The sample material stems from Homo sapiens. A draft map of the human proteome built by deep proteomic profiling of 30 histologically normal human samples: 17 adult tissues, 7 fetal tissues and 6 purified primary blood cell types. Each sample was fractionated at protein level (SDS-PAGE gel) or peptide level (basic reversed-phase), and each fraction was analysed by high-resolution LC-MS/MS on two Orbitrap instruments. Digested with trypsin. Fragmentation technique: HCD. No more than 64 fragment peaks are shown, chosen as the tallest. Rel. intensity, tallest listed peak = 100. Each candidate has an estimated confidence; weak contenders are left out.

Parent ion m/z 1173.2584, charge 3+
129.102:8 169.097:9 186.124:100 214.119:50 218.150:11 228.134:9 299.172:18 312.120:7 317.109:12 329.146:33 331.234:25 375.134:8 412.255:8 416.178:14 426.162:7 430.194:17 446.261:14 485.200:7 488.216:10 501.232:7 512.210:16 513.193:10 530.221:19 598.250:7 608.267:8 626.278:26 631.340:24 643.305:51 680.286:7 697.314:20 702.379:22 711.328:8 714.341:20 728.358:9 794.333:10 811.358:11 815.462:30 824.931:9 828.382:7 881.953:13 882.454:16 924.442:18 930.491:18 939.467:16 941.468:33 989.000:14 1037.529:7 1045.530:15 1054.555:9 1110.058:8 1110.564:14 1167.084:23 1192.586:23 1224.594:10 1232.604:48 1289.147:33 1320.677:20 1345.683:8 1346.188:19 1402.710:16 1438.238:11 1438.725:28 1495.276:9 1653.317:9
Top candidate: NVDSNLANLIMNEIVDNGTAVKFDDIAGQDLAK, probability 99%
PTMs: none | Formula: C150H245N41O54S | Monoisotopic mass: 3516.7406 Da | Intensity explained: 87% | Cleavages seen: 24 of 32 | Taxon: Homo sapiens | Precursor neutral mass: 3516.753 Da | Stretches of unproven order: N1-V2, E13-I14, G18-V21, F23-D24, G28-Q29, A32-K33
Marked peaks:
y2: 218.150
y3: 331.234
y4: 446.261
y6: 631.340
y7: 702.379
y8: 815.462
y9: 930.491
y11: 1192.586
y12: 1320.677
y16^2+: 824.931
y17^2+: 881.953
y18^2+: 939.467
y19^2+: 989.000
y21^2+: 1110.058
y22^2+: 1167.084
y23^2+: 1232.604
y24^2+: 1289.147
y25^2+: 1345.683
y26^2+: 1402.710
y27^2+: 1438.238
b2: 214.119
b3: 329.146
b4: 416.178
b5: 530.221
b6: 643.305
b7: 714.341
b8: 828.382
b9: 941.468
b10: 1054.555
y1-18: 129.102
b3-17: 312.120
b5-18: 512.210
b5-17: 513.193
b6-17: 626.278
b7-17: 697.314
b8-17: 811.358
b9-17: 924.442
b10-17: 1037.529
a2: 186.124
int. NL: 228.134
int. NLA: 299.172
int. DSN: 317.109
int. MNE: 375.134
int. LANL: 412.255
int. DSNL: 430.194
int. IMNE: 488.216
y17^2+ isotope: 882.454
y21^2+ isotope: 1110.564
y25^2+ isotope: 1346.188